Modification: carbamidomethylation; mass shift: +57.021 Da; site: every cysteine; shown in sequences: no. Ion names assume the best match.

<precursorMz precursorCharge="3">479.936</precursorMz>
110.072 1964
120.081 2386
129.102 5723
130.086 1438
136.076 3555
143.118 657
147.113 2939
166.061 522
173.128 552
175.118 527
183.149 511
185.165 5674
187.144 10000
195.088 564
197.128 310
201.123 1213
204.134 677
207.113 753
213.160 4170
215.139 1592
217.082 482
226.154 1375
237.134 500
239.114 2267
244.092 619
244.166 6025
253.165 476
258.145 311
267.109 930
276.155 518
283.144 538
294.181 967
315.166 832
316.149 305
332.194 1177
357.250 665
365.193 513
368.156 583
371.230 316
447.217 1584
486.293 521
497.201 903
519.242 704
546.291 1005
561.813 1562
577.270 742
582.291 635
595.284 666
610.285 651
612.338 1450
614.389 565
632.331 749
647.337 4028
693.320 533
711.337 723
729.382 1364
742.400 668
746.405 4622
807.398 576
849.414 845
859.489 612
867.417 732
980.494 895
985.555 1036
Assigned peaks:
m/z 147.113: y1 +K
m/z 244.166: y2 +P
m/z 357.250: y3 +I
m/z 486.293: y4 +E
m/z 614.389: y5 +K
m/z 985.555: y8 +EEI
m/z 561.813: y9^2+ +H
m/z 612.338: y10^2+ +T
m/z 215.139: b2 +TL
m/z 582.291: b5 +THE
m/z 711.337: b6 +E
m/z 129.102: y1-H2O
m/z 130.086: y1-NH3
m/z 226.154: y2-H2O
m/z 197.128: b2-H2O
m/z 693.320: b6-H2O
m/z 187.144: a2
m/z 368.156: int THE
m/z 371.230: int EIK
m/z 497.201: int THEE
m/z 110.072: H immonium
Putative peptide: TLTHEEIKEIPK
Estimated probability: 99%
Molecular formula: C64H108N16O21; Matched intensity: 44%; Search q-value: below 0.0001; Protein match: Uncharacterized protein (A0A3Q7FGU8); Position in protein: 421-432; Protein's organism: Solanum lycopersicum; Order not shown by the fragments: T1-L2
Another precursor seems to contribute: IQHESIPLNEEK [z=3] - y2 276.155, y4 519.242, b5 595.284, y5 632.331, y6 729.382

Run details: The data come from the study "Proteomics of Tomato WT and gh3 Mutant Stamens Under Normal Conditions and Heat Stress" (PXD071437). Sample species: Solanum lycopersicum. Recorded for this sample: strain: Micro-Tom; material: stamens from 10 mm floral buds. The digesting enzyme was trypsin. Note that the instrument was Q Exactive.